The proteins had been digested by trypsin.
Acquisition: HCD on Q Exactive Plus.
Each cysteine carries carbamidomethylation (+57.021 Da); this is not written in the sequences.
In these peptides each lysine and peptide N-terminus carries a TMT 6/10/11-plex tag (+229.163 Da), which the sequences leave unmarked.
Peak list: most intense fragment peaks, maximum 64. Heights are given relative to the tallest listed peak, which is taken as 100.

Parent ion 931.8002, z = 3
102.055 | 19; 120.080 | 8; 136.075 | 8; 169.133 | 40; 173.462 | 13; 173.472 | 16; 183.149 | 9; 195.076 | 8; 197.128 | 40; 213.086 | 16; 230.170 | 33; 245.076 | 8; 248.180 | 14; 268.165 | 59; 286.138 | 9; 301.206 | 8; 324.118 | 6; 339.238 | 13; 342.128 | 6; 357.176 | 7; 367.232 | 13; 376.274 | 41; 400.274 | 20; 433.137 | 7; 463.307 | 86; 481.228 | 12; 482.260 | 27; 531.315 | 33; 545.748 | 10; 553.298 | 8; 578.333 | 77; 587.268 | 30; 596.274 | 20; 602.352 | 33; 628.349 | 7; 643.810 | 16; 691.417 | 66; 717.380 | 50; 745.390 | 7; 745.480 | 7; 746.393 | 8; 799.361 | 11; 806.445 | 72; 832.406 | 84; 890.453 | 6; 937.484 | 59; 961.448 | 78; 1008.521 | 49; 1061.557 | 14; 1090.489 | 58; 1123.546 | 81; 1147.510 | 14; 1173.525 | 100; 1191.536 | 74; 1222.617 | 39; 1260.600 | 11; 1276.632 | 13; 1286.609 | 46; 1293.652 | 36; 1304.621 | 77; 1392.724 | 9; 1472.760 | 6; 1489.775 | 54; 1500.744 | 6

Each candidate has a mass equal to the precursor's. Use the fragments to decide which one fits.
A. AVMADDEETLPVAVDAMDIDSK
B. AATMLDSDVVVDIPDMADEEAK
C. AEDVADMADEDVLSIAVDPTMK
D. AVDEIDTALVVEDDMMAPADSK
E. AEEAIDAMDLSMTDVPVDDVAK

Selected: A, AVMADDEETLPVAVDAMDIDSK.

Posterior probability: 99%
Ions assigned:
1173.525	b9-H2O
463.307	y2
832.406	b6
1123.546	y8
961.448	b7
1304.621	b10
578.333	y3
1191.536	b9
806.445	y5
691.417	y4
937.484	y6
268.165	int PVA
1090.489	b8
1489.775	y12
717.380	b5
1008.521	y7
1286.609	b10-H2O
376.274	y1
169.133	int PV-CO
197.128	int PV
1222.617	y9
1293.652	y10
230.170	cleaved tag
531.315	b3
602.352	b4
482.260	int PVAVD
400.274	b2
102.055	E immonium
367.232	int PVAV
1276.632	y10-NH3
286.138	int AVD
1392.724	y11
301.206	b1
245.076	int DE
553.298	int PVAVDA
357.176	int AVDA
745.390	y12++
433.137	int MADD
1472.760	y12-NH3
1500.744	b12